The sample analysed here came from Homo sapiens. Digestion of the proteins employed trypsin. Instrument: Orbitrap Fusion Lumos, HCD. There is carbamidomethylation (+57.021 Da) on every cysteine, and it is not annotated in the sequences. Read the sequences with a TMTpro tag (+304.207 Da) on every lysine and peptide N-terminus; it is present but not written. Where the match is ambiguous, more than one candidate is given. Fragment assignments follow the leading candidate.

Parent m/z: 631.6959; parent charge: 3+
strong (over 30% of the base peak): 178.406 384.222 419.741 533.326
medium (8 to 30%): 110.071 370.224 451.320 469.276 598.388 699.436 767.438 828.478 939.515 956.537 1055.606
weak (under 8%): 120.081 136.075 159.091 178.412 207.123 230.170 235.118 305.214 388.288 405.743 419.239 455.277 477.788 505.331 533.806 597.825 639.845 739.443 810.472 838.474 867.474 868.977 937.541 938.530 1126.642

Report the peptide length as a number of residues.
11 residues.

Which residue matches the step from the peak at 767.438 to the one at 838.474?
The residue matching the gap of 71.036 is alanine (A), residue mass 71.037.

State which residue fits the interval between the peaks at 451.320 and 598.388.
Observed difference: 147.068. Matching residue: phenylalanine (F). Residue mass: 147.068.

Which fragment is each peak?
m/z 451.32: y1
m/z 598.39: y2
m/z 699.44: y3
m/z 828.48: y4
m/z 956.54: y5
m/z 1055.61: y6
m/z 1126.64: y7
m/z 533.33: b2
m/z 767.44: b4
m/z 384.22: b4 2+
m/z 838.47: b5
m/z 419.74: b5 2+
m/z 937.54: b6
m/z 469.28: b6 2+
m/z 597.83: b8 2+
m/z 810.47: y4-H2O
m/z 938.53: y5-H2O
m/z 939.52: y5-NH3
m/z 505.33: a2
m/z 739.44: a4
m/z 207.12: int(PH-CO)
m/z 235.12: int(PH)
m/z 419.24: int(LPHA)
m/z 110.07: Imm-H
m/z 120.08: Imm-F
m/z 305.21: whole tag

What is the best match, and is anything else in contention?
DLPHAVQETFK
Match confidence: 0.99

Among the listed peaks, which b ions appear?
b2, b4, b5, b6 and b8.

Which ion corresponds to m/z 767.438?
The ion at m/z 767.438 is b4, corresponding to the first 4 residues (DLPH), charge 1+.